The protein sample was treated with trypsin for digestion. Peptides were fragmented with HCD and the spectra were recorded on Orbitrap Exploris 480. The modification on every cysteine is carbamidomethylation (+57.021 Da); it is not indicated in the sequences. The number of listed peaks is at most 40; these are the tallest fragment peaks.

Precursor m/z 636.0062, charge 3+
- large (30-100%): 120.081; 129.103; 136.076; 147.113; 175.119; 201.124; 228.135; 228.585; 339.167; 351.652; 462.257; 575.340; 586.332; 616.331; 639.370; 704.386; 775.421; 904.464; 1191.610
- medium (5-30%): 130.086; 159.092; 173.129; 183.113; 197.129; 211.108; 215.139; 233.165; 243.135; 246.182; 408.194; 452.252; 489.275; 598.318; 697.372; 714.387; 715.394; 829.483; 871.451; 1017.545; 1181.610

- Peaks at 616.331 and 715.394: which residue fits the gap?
  Taking the difference yields 99.063, in agreement with valine (V), residue mass 99.068.

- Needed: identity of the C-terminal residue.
  Lysine, written K.

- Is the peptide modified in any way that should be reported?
  Nope.

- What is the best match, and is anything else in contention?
  VQSSTLVSSLEAELSEVK
Confidence: 99%

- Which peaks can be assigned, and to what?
  y1-H2O	129.10
y1-NH3	130.09
y1	147.11
internal-SL-CO	173.13
internal-SL-H2O	183.11
internal-TL-H2O	197.13
internal-SL	201.12
b2-NH3	211.11
internal-TL	215.14
b2	228.14
internal-LE	243.14
y2	246.18
y4	462.26
y5	575.34
b6-H2O	598.32
b6	616.33
y6	704.39
b7	715.39
y7	775.42
b9-H2O	871.45
y8	904.46
y9	1017.55
y11	1191.61